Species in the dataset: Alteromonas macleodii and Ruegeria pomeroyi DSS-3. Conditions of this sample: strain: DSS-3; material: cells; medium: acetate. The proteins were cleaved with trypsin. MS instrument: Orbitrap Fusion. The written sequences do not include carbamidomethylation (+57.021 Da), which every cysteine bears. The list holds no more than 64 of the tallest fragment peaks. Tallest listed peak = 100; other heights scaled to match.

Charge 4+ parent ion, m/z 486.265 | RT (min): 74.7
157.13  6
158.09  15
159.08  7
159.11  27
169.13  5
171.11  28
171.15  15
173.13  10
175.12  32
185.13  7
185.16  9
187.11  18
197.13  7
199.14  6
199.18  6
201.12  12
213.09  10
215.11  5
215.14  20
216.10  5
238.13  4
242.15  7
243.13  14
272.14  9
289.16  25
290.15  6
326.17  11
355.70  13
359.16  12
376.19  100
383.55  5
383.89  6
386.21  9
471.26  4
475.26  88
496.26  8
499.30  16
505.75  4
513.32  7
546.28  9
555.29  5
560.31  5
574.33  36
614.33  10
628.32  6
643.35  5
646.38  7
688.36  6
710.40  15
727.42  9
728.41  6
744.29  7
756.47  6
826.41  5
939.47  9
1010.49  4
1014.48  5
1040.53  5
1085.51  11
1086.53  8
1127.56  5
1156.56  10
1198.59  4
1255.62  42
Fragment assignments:
y1 +R	175.12
y3 +GG	289.16
y4 +S	376.19
y5 +V	475.26
y5++	238.13
y6 +V	574.33
b2 +VA	171.11
b3 +A	242.15
b8	826.41
b10 +LT	1040.53
b11 +S	1127.56
b12 +A	1198.59
b13 +G	1255.62
b13++	628.32
y1-NH3	158.09
y2-NH3	215.11
y3-NH3	272.14
y4-NH3	359.16
b11-H2O++	555.29
internal AS	159.08
internal VS-CO	159.11
internal VV-CO	171.15
internal VS	187.11
internal LT-H2O	197.13
internal VV	199.14
internal LT	215.14
internal SAG	216.10
internal EL	243.13
Putative peptide: VAASDRPELTSAGIVVSGGR
Estimated confidence: very high, 99%
Molecular formula: C81H140N26O29; Explained intensity: 66%; Bond coverage: 12 of 19; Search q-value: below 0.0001; From protein: Electron transfer flavoprotein subunit alpha (etfA, Q5LVI2); Location: 182-201; Species: Ruegeria pomeroyi; Neutral mass: 1941.031 Da; Residues the ladder does not order: V1-A2, S4-E8, L9-T10